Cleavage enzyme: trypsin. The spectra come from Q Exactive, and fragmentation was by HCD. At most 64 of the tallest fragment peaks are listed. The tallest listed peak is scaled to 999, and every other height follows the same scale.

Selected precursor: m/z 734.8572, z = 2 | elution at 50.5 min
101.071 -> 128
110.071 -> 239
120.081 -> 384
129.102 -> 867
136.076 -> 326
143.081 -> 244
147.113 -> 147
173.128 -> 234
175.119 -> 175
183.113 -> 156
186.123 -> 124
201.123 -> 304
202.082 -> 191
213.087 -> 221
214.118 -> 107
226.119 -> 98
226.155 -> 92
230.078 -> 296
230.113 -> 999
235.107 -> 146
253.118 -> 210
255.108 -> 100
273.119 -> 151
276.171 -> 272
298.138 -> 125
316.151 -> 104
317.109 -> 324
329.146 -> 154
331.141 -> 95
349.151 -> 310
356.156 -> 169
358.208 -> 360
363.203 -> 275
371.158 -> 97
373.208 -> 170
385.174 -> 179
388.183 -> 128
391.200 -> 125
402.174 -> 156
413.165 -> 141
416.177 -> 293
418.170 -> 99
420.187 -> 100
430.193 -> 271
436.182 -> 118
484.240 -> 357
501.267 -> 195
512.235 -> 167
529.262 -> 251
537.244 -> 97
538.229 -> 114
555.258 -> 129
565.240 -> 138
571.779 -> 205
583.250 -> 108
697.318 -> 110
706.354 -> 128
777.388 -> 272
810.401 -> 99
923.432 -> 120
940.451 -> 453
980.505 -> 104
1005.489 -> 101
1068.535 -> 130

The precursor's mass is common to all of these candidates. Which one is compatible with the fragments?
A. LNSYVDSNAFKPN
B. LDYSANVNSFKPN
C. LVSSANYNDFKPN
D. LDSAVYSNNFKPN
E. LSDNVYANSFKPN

Selected: E, LSDNVYANSFKPN. Matches among the b and y ions: 3 for A, 3 for B, 2 for C, 3 for D and 9 for E.

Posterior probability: 0.99
Assignments: 120.081 = immonium F, 136.076 = immonium Y, 173.128 = a2, 183.113 = b2-H2O, 201.123 = b2, 213.087 = y2-NH3, 230.113 = y2, 255.108 = int. ANS-H2O, 273.119 = int. ANS, 298.138 = b3-H2O, 316.151 = b3, 317.109 = int. SDN, 329.146 = int. DNV, 349.151 = int. YAN, 358.208 = y3, 363.203 = int. SFK, 413.165 = b4-NH3, 416.177 = int. SDNV, 420.187 = int. ANSF, 430.193 = b4, 436.182 = int. YANS, 501.267 = a5, 512.235 = b5-NH3, 529.262 = b5, 706.354 = y6, 777.388 = y7, 923.432 = y8-NH3, 940.451 = y8